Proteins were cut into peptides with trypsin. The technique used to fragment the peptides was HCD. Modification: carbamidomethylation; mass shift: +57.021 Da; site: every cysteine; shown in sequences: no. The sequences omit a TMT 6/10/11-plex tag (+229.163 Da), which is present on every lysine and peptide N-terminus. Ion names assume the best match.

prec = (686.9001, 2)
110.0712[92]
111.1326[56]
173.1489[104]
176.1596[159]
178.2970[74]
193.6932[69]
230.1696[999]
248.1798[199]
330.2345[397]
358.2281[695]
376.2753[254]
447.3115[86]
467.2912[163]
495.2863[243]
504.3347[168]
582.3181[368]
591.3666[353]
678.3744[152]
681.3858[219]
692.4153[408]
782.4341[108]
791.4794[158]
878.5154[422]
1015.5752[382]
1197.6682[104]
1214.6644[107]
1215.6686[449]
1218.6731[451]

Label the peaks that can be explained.
110.0712 -> imm H | 230.1696 -> tag ion | 330.2345 -> a1 | 358.2281 -> b1 | 376.2753 -> y1 | 467.2912 -> a2 | 495.2863 -> b2 | 504.3347 -> y2 | 582.3181 -> b3 | 591.3666 -> y3 | 681.3858 -> b4 | 692.4153 -> y4 | 782.4341 -> b5 | 791.4794 -> y5 | 878.5154 -> y6 | 1015.5752 -> y7

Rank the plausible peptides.
QHSVTSQK (0.99)